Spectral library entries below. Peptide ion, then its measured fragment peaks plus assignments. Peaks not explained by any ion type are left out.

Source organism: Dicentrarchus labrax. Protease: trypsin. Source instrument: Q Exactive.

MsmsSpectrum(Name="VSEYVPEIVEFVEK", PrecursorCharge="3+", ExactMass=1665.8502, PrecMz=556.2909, peaks=[(120.081, 0.49, "imm. F"), (129.102, 0.34, "y1-H2O"), (130.086, 0.21, "y1-NH3"), (136.076, 0.54, "imm. Y"), (147.113, 0.27, "y1"), (159.113, 0.21, "a2"), (169.097, 0.15, "b2-H2O"), (185.165, 0.16, "int IV-CO"), (187.108, 0.18, "b2"), (197.128, 0.09, "int VP"), (199.108, 0.38, "int PE-CO"), (201.123, 0.18, "int VE-CO"), (213.160, 0.13, "int IV"), (217.082, 0.42, "int SE"), (219.149, 0.14, "int FV-CO"), (227.103, 0.84, "int PE"), (229.118, 0.47, "int VE"), (235.144, 0.21, "int YV-CO"), (247.144, 0.11, "int FV"), (249.123, 0.13, "int EF-CO"), (258.145, 0.36, "y2-H2O"), (263.139, 0.13, "int YV"), (265.118, 0.15, "int EY-CO"), (276.155, 0.46, "y2"), (277.118, 0.22, "int EF"), (293.113, 0.21, "int EY"), (298.140, 0.43, "b3-H2O"), (316.151, 0.30, "b3"), (326.170, 0.20, "y5^2"), (340.187, 0.29, "int PEI"), (342.202, 0.09, "int EIV"), (358.175, 0.12, "int VEF-H2O"), (362.134, 0.10, "int SEY-H2O"), (375.223, 0.27, "y3"), (376.186, 0.41, "int VEF"), (380.145, 0.73, "int SEY"), (439.255, 0.10, "int VPEI"), (451.218, 0.29, "a4"), (461.204, 0.13, "b4-H2O"), (479.213, 0.59, "b4"), (489.271, 0.13, "int IVEF"), (505.228, 0.12, "int EFVE"), (522.292, 0.56, "y4"), (545.295, 0.09, "y9^2"), (550.288, 0.20, "p-H2O^3"), (560.272, 0.20, "b5-H2O"), (568.299, 0.09, "int PEIVE"), (578.282, 0.33, "b5"), (633.324, 0.26, "y5-H2O"), (651.336, 0.62, "y5"), (715.367, 0.11, "int PEIVEF"), (750.403, 1.00, "y6"), (804.376, 0.12, "b7"), (863.488, 0.53, "y7"), (992.529, 0.21, "y8"), (1089.579, 0.26, "y9")])
How sure: confident, 99%

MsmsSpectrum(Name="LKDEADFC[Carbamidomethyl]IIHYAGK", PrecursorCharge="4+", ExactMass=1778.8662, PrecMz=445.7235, peaks=[(129.102, 1.00, "y1-H2O"), (130.086, 0.26, "y1-NH3"), (133.043, 0.21, "imm. C(cam)"), (136.076, 0.50, "imm. Y"), (147.113, 0.36, "y1"), (186.123, 0.07, "y2-H2O"), (204.134, 0.27, "y2"), (242.186, 0.07, "b2"), (275.171, 0.17, "y3"), (288.150, 0.10, "y5^2"), (344.692, 0.08, "y6^2"), (364.234, 0.09, "int IIH"), (414.213, 0.10, "int IHY"), (438.234, 0.29, "y4"), (486.255, 0.06, "b4"), (575.292, 0.38, "y5"), (672.318, 0.14, "b6"), (688.377, 0.33, "y6"), (801.461, 0.12, "y7")])
How sure: confident, 99%

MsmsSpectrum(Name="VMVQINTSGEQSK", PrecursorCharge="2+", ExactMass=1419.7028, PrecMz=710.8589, peaks=[(101.071, 0.12, "imm. Q"), (129.102, 0.08, "y1-H2O"), (203.121, 1.00, "a2"), (216.098, 0.06, "int NT"), (228.134, 0.52, "int VQ"), (231.116, 0.95, "b2"), (234.145, 0.12, "y2"), (330.184, 0.17, "b3"), (359.175, 0.18, "int MVQ"), (362.205, 0.07, "y3"), (458.243, 0.15, "b4"), (472.257, 0.08, "int MVQI"), (491.245, 0.08, "y4"), (548.269, 0.10, "y5"), (635.298, 0.23, "y6"), (736.345, 0.28, "y7"), (832.377, 0.10, "y8-H2O"), (833.363, 0.10, "y8-NH3"), (850.388, 0.60, "y8"), (963.473, 0.52, "y9"), (1074.500, 0.28, "y10-NH3"), (1091.525, 0.21, "y10"), (1190.593, 0.19, "y11")])
How sure: confident, 99%

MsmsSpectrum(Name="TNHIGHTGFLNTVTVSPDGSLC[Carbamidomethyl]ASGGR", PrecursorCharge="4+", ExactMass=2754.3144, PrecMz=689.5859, peaks=[(201.123, 0.16, "int TV"), (213.087, 0.22, "int PD"), (216.097, 0.10, "b2"), (270.108, 0.14, "int PDG"), (284.160, 0.06, "int VSP"), (288.155, 0.08, "int TVS"), (289.162, 0.14, "y3"), (300.119, 0.08, "int SPD"), (353.156, 0.20, "b3"), (357.140, 0.09, "int SPDG"), (376.193, 0.33, "y4"), (447.231, 0.53, "y5"), (466.241, 0.10, "b4"), (483.230, 0.07, "b9^2"), (538.743, 0.20, "y11^2"), (596.798, 0.16, "b11^2"), (607.261, 1.00, "y6"), (638.316, 0.36, "b12-H2O^2"), (647.319, 0.25, "b12^2"), (660.319, 0.07, "b6"), (687.849, 0.10, "b13-H2O^2"), (696.855, 0.08, "b13^2"), (720.344, 0.30, "y7"), (738.372, 0.33, "b14-H2O^2"), (787.907, 0.06, "b15-H2O^2"), (788.408, 0.09, "b15-H2O^2 13C"), (807.369, 0.16, "y8"), (840.431, 0.08, "b16^2"), (864.398, 0.37, "y9"), (965.460, 0.12, "b9"), (979.421, 0.25, "y10"), (1058.465, 0.09, "y11-H2O"), (1076.478, 0.54, "y11"), (1078.543, 0.10, "b10"), (1163.507, 0.15, "y12"), (1192.588, 0.08, "b11")])
How sure: confident, 99%